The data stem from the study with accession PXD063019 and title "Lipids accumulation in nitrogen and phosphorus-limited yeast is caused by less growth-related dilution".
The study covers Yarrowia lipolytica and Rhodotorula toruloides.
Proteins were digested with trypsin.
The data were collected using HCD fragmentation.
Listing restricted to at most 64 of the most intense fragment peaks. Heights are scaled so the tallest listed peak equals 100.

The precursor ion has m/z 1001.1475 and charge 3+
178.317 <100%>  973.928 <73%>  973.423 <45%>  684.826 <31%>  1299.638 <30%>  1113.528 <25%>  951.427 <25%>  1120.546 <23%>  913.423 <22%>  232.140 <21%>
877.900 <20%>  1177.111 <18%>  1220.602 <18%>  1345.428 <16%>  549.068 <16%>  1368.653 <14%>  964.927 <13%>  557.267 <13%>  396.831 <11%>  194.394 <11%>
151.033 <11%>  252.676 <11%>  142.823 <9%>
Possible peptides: {"ASSSAASSLTTVLASSPDPASPPAHSTSSSSR": "60%"}
Observed mass: 3000.421 Da
Fragment ions: y11^2 (557.267), y14^2 (684.826), y18^2 (877.900), y19^2 (913.423), y11 (1113.528), y23^2 (1120.546), y25^2 (1220.602), y27^2 (1299.638), y14 (1368.653)